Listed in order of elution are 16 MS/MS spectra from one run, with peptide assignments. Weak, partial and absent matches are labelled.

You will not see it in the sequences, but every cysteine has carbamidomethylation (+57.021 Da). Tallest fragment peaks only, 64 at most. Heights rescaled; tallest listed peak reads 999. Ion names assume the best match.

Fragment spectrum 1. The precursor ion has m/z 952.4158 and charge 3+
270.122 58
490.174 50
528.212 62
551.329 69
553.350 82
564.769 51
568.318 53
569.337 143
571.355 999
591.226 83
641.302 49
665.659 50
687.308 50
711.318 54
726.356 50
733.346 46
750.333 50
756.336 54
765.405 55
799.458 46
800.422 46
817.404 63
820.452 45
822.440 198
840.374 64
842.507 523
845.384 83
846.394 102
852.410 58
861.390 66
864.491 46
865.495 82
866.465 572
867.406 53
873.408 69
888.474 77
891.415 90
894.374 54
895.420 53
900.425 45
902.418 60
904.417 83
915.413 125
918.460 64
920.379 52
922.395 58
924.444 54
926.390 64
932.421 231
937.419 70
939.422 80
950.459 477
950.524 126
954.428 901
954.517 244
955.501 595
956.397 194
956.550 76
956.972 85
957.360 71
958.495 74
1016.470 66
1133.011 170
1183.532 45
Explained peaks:
1133.011 → y21++
846.394 → y15++
591.226 → b6
894.374 → b18-H2O++
924.444 → y17++
490.174 → b5
733.346 → y13++
1183.532 → y22++
Candidate: DTSDATSTDNGVPESAEKPVQM[Oxidation]ETDSK, probability 60%

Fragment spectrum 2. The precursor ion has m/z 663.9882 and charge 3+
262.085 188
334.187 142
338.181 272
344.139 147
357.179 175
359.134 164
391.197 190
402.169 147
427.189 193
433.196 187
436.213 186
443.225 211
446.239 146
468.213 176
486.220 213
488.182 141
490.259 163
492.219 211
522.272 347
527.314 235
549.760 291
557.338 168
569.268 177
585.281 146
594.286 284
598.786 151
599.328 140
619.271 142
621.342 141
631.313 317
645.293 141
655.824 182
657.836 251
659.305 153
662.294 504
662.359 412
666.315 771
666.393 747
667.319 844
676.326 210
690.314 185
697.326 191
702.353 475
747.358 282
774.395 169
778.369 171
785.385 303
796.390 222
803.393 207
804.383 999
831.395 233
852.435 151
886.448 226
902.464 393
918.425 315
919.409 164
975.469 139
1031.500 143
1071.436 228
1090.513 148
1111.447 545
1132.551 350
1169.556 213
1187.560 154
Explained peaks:
702.353 → y6
631.313 → y5
918.425 → y8
785.385 → b7-H2O
594.286 → y11++
831.395 → y7
1169.556 → y11-H2O
803.393 → b7
690.314 → b6
1187.560 → y11
1090.513 → y10
585.281 → y11-H2O++
Candidate: ALQEM[Oxidation]TIPTASEAQEQAR, probability 90%
Precursor error: -2.3 ppm

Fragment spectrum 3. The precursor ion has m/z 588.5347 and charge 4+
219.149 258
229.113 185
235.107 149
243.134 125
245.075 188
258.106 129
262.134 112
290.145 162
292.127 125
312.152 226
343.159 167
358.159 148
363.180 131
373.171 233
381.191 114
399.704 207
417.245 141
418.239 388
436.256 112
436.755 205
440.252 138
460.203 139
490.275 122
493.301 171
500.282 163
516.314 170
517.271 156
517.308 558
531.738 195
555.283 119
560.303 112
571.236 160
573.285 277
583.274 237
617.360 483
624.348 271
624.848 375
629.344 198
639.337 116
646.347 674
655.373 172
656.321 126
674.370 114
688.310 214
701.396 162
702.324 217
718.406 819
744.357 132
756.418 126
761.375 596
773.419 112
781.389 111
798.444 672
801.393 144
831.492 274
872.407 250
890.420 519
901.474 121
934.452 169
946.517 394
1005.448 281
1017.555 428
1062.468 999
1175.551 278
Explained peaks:
1062.468 → y9
646.347 → y5
761.375 → y6
517.308 → y4
890.420 → y7
418.239 → y3
1005.448 → y8
1175.551 → y10
219.149 → a2
872.407 → y7-H2O
373.171 → KED internal
531.738 → y9++
934.452 → b8
500.282 → y4-NH3
290.145 → y2
358.159 → EDL internal
460.203 → SKED internal
744.357 → y6-NH3
381.191 → y6++
Candidate: FVDISKEDLELGDEDEVKDR, probability 99%
Precursor error: -3.4 ppm

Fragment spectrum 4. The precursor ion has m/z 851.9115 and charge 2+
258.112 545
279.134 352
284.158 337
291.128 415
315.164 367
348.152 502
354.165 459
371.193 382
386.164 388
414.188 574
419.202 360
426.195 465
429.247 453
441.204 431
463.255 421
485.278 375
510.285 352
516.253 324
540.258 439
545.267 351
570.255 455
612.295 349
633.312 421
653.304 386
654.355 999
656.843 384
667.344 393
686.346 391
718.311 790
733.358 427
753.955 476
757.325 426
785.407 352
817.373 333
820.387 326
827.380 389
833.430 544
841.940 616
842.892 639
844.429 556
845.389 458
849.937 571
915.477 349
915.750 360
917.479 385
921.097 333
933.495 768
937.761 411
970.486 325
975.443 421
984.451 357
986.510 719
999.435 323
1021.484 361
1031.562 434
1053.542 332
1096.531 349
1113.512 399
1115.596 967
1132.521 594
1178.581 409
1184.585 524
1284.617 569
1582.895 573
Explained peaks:
718.311 → b6
1284.617 → y12
419.202 → b3
516.253 → b4
Candidate: FRDPSDSIFGTFGTR, probability 90%
Precursor error: -1.5 ppm

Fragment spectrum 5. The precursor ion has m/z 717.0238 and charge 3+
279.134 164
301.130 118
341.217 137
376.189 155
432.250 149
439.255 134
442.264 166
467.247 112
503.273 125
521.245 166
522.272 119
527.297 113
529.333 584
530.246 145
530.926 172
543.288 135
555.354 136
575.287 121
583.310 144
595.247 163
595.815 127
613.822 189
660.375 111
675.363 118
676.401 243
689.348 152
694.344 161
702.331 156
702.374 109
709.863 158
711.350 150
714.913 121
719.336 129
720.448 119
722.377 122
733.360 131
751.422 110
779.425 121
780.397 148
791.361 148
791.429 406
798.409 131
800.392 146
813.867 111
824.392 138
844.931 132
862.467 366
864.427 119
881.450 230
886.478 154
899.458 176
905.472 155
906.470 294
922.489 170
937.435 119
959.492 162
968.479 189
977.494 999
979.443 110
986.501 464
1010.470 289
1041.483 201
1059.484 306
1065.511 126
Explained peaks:
977.494 → y9
529.333 → y5
791.429 → y7
862.467 → y8
1059.484 → b9
676.401 → y6
881.450 → b8-H2O
1041.483 → b9-H2O
899.458 → b8
521.245 → b9-H2O++
959.492 → y9-H2O
711.350 → precursor-NH3+++
780.397 → b7-H2O
530.246 → b9++
798.409 → b7
527.297 → b4
Candidate: LYHISPSTCIDADFPATLK, probability 99%
Precursor error: -3.1 ppm

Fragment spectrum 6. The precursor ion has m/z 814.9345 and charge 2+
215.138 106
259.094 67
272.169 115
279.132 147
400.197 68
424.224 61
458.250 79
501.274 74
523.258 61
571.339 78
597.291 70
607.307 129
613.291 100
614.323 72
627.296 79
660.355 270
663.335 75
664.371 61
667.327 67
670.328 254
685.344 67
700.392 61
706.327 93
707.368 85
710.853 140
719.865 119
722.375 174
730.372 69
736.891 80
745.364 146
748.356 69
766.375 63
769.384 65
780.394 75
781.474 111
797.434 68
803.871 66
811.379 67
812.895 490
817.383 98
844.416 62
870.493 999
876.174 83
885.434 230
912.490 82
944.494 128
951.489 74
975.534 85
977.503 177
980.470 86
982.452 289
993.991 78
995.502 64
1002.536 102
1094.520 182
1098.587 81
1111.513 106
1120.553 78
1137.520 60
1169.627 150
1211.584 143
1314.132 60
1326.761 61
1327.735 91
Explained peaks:
1169.627 → y10
272.169 → y2
781.474 → y6
1098.587 → y9
458.250 → y3
571.339 → y4
Candidate: TSLSAADTTPLLWPR, probability 90%
Precursor error: -1.5 ppm

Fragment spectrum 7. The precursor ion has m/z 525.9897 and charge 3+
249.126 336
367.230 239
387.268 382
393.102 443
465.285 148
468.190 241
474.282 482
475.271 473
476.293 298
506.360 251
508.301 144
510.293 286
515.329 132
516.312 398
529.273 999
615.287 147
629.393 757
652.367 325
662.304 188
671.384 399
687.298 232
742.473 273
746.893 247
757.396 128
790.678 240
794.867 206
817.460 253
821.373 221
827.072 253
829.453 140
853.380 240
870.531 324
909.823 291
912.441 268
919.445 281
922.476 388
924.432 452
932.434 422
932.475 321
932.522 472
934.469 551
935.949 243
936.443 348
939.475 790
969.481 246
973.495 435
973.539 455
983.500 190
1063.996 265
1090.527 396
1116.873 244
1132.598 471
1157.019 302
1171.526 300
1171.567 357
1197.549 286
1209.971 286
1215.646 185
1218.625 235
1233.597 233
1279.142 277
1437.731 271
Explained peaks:
629.393 → y5
474.282 → b8++
516.312 → y4
387.268 → y3
870.531 → y7
742.473 → y6
Candidate: QLLHITQILEVIR, probability 90%
Precursor error: -2.2 ppm

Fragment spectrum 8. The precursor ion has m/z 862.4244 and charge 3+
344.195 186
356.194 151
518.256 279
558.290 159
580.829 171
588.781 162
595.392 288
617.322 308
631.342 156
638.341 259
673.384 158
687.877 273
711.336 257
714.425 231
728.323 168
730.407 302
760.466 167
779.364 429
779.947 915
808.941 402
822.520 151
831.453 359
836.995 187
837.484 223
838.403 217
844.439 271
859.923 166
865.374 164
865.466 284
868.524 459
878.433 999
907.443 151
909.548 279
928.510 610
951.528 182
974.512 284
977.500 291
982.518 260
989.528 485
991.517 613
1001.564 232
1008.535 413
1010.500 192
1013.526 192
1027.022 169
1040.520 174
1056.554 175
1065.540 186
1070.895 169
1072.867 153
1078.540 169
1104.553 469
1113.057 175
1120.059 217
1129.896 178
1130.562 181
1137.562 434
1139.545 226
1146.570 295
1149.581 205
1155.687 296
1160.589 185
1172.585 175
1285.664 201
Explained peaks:
831.453 → y7
617.322 → y5
730.407 → y6
518.256 → y4
1001.564 → y9
728.323 → b6
Candidate: YLSSNYPALESTEEGLTLVDDLR, probability 90%
Precursor error: -1.2 ppm

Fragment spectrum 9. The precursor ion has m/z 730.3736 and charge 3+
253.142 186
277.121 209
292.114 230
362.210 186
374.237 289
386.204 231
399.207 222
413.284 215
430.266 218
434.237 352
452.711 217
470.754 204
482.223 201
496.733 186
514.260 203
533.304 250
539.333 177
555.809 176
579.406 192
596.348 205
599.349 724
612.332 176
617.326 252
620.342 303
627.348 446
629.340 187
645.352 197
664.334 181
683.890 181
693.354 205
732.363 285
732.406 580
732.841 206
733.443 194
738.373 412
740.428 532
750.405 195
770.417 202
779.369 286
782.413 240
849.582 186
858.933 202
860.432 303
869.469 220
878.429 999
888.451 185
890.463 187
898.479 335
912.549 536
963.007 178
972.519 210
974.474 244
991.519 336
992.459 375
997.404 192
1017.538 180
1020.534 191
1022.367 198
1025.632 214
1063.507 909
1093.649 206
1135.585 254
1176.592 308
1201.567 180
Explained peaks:
878.429 → y7
1063.507 → y9
599.349 → a6
740.428 → b7
627.348 → b6
992.459 → y8
434.237 → y3
860.432 → y7-H2O
620.342 → y5
732.363 → y6-NH3
533.304 → y4
974.474 → y8-H2O
386.204 → b4
869.469 → b8
514.260 → b5
496.733 → y8++
Candidate: SGLQQLIEASVANEESVWTK, probability 99%
Precursor error: -1.0 ppm

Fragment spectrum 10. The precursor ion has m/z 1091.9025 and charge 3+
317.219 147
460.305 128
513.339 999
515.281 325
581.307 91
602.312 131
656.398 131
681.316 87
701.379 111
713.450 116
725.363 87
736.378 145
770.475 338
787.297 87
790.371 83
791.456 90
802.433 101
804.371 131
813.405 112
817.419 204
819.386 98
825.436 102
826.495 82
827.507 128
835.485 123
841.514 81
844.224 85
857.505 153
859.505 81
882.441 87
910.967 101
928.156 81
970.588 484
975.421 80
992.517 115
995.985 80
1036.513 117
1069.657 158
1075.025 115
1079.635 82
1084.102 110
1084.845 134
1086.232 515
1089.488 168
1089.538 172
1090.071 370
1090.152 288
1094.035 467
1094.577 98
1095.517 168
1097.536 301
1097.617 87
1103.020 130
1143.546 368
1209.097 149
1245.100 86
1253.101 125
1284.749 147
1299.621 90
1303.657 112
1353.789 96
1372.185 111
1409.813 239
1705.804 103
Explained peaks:
513.339 → y5
1086.232 → precursor-NH3+++
970.588 → y10
770.475 → y8
1069.657 → y11
857.505 → y9
1284.749 → y13
317.219 → y3
713.450 → y7
813.405 → b7
1705.804 → b16
1299.621 → b12
882.441 → b8-H2O
Candidate: VPWSTLESVGDQSGYVNGINTVLSGSIPVLGK, probability 90%
Precursor error: -2.2 ppm

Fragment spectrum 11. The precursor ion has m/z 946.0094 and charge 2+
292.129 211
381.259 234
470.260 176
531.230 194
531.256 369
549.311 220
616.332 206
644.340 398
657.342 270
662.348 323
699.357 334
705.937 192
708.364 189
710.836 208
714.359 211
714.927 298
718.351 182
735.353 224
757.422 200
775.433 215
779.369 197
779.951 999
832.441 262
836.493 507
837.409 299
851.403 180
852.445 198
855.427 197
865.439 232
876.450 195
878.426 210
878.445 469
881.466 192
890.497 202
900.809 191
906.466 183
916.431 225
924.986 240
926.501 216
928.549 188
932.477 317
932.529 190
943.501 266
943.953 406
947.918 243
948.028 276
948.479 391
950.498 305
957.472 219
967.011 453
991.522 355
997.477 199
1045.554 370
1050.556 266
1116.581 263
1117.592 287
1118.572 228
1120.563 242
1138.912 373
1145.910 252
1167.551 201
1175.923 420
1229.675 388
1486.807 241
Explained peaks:
644.340 → b7-H2O
1229.675 → y12
1045.554 → y10
531.256 → b6-H2O
662.348 → b7
1117.592 → y11 isotope
943.501 → b10-NH3
1116.581 → y11
832.441 → y8
1486.807 → y15
775.433 → b8
292.129 → b3
757.422 → b8-H2O
Candidate: SGFLGSILANVEETIGVGK, probability 90%
Precursor error: -3.0 ppm

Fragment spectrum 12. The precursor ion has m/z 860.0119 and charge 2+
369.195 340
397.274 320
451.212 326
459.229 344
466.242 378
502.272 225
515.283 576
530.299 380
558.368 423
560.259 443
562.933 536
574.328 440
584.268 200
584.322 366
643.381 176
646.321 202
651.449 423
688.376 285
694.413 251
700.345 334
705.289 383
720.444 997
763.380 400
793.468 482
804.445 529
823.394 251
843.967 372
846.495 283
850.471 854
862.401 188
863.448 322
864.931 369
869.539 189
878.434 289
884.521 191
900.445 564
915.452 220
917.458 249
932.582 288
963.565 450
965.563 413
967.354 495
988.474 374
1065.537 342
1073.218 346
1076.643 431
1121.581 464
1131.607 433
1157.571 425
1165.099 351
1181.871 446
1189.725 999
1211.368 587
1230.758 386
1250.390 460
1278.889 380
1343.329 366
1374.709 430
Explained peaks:
1189.725 → y11
850.471 → y8
793.468 → y7
963.565 → y9
1076.643 → y10
530.299 → b5
466.242 → y4
869.539 → b8
643.381 → b6
Candidate: FAPTLLLLGTLIYGAR, probability 90%
Precursor error: -2.2 ppm

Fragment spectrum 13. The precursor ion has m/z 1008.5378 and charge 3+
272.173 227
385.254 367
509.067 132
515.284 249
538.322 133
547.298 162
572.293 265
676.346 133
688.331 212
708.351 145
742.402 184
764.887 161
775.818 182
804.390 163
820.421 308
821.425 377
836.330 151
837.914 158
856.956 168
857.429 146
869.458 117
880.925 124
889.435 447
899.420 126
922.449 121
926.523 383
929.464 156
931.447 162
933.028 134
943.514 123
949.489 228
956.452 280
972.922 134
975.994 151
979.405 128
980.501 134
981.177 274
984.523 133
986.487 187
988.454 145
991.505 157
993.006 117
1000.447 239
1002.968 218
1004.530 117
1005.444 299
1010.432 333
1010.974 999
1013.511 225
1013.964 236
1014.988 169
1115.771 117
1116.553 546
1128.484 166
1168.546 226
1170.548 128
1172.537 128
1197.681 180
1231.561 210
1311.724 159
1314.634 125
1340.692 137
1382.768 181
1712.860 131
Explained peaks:
926.523 → y8
385.254 → y3
272.173 → y2
688.331 → b6
1231.561 → b11
742.402 → y6
1382.768 → y13
1197.681 → y11
1311.724 → y12
1712.860 → b16
Candidate: IVQM[Oxidation]AETEANQLALLANASLLADELLPR, probability 90%
Precursor error: -3.1 ppm

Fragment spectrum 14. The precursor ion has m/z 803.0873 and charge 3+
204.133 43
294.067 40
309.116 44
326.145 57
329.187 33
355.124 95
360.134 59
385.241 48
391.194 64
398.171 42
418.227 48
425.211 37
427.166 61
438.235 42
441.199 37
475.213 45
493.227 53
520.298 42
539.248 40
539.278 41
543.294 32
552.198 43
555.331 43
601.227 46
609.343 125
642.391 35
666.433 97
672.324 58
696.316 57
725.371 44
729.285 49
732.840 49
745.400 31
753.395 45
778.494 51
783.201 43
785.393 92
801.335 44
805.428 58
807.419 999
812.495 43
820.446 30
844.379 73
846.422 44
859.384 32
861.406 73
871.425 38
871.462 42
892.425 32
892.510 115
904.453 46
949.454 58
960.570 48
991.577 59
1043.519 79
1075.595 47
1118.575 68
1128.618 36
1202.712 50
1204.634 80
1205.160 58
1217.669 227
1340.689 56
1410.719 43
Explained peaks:
1217.669 → y11
609.343 → y11++
892.510 → y8
1043.519 → b11
991.577 → y9
326.145 → b4-H2O
204.133 → y3++
Candidate: GQSAPLSSAPFFPEVDGLLSLFK, probability 60%

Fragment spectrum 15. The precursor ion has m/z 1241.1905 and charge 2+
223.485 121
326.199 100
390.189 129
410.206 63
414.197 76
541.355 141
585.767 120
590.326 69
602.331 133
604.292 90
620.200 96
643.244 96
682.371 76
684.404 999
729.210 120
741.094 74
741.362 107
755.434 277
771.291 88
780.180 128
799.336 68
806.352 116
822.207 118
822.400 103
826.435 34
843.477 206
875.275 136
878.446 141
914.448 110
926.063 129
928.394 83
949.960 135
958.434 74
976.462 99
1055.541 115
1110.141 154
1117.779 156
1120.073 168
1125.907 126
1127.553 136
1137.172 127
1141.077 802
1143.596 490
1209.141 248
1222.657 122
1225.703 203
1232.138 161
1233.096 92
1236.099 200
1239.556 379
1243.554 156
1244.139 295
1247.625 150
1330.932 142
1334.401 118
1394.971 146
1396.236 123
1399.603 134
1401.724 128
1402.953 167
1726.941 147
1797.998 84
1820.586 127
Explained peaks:
684.404 → y6
1143.596 → y11
755.434 → y7
1225.703 → b11
1726.941 → b16
1797.998 → b17
Candidate: ILQLLSETVEVLSDVSAPDLALR, probability 60%

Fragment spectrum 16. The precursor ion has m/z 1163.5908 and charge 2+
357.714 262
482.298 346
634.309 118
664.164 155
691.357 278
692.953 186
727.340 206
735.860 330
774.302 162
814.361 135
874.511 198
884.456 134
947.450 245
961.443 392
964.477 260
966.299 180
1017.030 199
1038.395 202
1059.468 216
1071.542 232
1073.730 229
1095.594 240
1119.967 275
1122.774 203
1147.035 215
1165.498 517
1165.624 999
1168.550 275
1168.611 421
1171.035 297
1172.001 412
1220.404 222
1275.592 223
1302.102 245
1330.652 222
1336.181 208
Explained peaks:
961.443 → y8
1095.594 → b10
1330.652 → y13
727.340 → y6
814.361 → y7
Candidate: [Acetyl]-MDLPSLALIVGAAAFSPNPDER, probability 60%

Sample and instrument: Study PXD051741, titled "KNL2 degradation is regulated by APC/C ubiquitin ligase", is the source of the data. Sample species: Arabidopsis thaliana. Conditions of this sample: extract: IgG bead affinity purification, in-gel tryptic digest. Protease used: trypsin. The instrument in this experiment was maXis.